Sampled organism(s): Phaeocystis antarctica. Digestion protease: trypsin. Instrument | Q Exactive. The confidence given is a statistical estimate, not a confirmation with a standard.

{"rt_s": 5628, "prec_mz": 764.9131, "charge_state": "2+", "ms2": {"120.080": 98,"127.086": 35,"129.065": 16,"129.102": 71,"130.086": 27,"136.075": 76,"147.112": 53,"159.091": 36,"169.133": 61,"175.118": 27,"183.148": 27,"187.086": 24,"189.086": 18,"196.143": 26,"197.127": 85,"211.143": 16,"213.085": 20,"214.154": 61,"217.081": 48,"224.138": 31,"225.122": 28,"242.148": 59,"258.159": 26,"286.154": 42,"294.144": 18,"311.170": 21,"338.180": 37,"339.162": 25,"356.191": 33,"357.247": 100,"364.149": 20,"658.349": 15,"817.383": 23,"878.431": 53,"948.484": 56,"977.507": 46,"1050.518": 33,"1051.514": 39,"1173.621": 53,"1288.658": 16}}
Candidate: QLNPVVGYWDPLK
Confidence: 0.99
Modifications: none | Calculated mass: 1527.8086 Da | Bonds covered: 7 of 12 | Observed mass: 1527.812 Da
Ions assigned: 129.10 y_1-H2O | 130.09 y_1-NH3 | 136.08 Imm-Y | 147.11 y_1 | 159.09 Imm-W | 169.13 int. PV-CO | 183.15 int. PL-CO | 197.13 int. PV | 211.14 int. PL | 213.09 int. DP | 214.15 a_2 | 224.14 b_2-H2O | 225.12 b_2-NH3 | 242.15 b_2 | 311.17 int. NPV | 338.18 b_3-H2O | 339.16 b_3-NH3 | 356.19 b_3 | 357.25 y_3 | 658.35 y_5 | 878.43 y_7 | 977.51 y_8 | 1173.62 y_10